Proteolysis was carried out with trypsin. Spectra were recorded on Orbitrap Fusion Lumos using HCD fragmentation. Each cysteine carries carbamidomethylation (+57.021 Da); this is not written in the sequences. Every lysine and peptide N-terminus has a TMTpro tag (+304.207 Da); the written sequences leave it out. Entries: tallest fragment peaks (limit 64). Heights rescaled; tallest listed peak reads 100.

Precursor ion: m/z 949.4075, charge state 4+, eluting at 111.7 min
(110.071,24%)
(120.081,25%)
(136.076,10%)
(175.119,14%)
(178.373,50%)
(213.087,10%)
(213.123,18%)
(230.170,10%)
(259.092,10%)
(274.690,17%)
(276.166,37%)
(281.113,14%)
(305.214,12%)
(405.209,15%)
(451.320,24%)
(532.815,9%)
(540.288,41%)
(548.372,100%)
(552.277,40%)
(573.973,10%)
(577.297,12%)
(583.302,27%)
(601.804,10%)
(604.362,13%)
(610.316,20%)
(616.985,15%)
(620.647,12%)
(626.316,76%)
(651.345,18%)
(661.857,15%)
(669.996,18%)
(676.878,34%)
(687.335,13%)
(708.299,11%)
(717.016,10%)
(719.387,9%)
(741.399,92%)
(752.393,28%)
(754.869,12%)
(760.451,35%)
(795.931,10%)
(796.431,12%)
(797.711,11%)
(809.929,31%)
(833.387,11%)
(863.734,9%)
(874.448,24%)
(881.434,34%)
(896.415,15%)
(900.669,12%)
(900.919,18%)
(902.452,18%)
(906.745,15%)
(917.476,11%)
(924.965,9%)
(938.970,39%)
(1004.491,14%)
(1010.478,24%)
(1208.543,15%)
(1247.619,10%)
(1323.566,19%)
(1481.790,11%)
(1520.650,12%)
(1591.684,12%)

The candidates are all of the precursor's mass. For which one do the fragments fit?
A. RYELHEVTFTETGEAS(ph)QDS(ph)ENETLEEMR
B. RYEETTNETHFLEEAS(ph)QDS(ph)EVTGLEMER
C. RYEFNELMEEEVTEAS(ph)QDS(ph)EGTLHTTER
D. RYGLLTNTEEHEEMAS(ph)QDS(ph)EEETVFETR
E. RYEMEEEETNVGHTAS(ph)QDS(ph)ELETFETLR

The answer is D. b and y ions that find a matching peak: 1 for A, 1 for B, 2 for C, 19 for D and 1 for E.

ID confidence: 99%
Annotation: immonium H 110.071, immonium F 120.081, immonium Y 136.076, y1 175.119, int(EE) 259.092, y2 276.166, intact tag 305.214, y3 405.209, b11³⁺ 540.288, y4 552.277, b12³⁺ 583.302, b13³⁺ 626.316, y5 651.345, b14³⁺ 669.996, b9²⁺ 676.878, b10²⁺ 741.399, y6 752.393, b11²⁺ 809.929, b12²⁺ 874.448, y7 881.434, b13²⁺ 938.970, b14²⁺ 1004.491, y8 1010.478, y10-H3PO4 1208.543, y11-H3PO4 1323.566, b10 1481.790